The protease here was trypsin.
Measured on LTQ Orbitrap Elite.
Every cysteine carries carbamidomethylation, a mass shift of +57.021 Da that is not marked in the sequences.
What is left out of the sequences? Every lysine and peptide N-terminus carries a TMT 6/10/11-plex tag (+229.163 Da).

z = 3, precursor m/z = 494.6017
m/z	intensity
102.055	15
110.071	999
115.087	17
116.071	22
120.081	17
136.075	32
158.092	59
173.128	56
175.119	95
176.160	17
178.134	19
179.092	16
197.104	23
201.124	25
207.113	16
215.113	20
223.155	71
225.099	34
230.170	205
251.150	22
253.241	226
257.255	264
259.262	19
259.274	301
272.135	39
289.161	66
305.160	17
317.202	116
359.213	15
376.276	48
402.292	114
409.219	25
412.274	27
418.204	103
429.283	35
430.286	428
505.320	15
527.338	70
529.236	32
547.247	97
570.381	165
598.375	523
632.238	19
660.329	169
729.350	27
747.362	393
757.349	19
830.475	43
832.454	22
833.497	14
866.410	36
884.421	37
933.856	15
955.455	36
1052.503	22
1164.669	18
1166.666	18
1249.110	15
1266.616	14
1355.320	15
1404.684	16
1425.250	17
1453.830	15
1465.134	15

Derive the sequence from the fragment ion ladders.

With a charge of 3+, the precursor at m/z 494.6017 amounts to 1480.783 Da as a neutral molecule.

y-ion ladder, read starting at the C-terminus, from H2O plus a proton (19.018):
y1 175.119: +156.101 = R
y? 289.161: +114.042 = maybe N, or G + G
y? 418.204: +129.043 = E
y? 547.247: +129.043 = E
y? 660.329: +113.082 = L/I
y? 747.362: +87.033 = S
y? 884.421: +137.059 = H
y? 955.455: +71.034 = A
y? 1052.503: +97.048 = P
From the last y ion to the intact peptide (MH+): 429.29 = tentatively L/I + S, or T + V, after taking off the terminal +229.16, order unknown

Beginning at a proton (1.007), read the b ions from the N-terminus:
b1 317.202: +316.195 = S with the terminal +229.16
b2 430.286: +113.084 = L/I
b3 527.338: +97.052 = P
b4 598.375: +71.037 = A

From these steps alone: SLPAHSLEE[114.042 Da]R. Read L as L or I.

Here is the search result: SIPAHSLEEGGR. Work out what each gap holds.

- GG: calculated 114.043, observed 114.042
Whole peptide: calculated 1480.784 Da, measured 1480.783.

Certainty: 99%
Annotated peaks:
ion	m/z
y(1) +R	175.119
y(3) +GG	289.161
y(4) +E	418.204
y(5) +E	547.247
y(6) +L	660.329
y(7) +S	747.362
y(8) +H	884.421
y(9) +A	955.455
y(10) +P	1052.503
b(1) +S	317.202
b(2) +I	430.286
b(3) +P	527.338
b(4) +A	598.375
y(1)-NH3	158.092
y(2)-NH3	215.113
y(3)-NH3	272.135
y(5)-H2O	529.236
y(7)-H2O	729.350
y(8)-H2O	866.410
b(2)-H2O	412.274
b(5)-H2O^2	359.213
a(2)	402.292
a(4)	570.381
SL-CO internal	173.128
HS-CO internal	197.104
SL internal	201.124
HS internal	225.099
AHSL internal	409.219
imm(E)	102.055
imm(H)	110.071
cleaved tag	230.170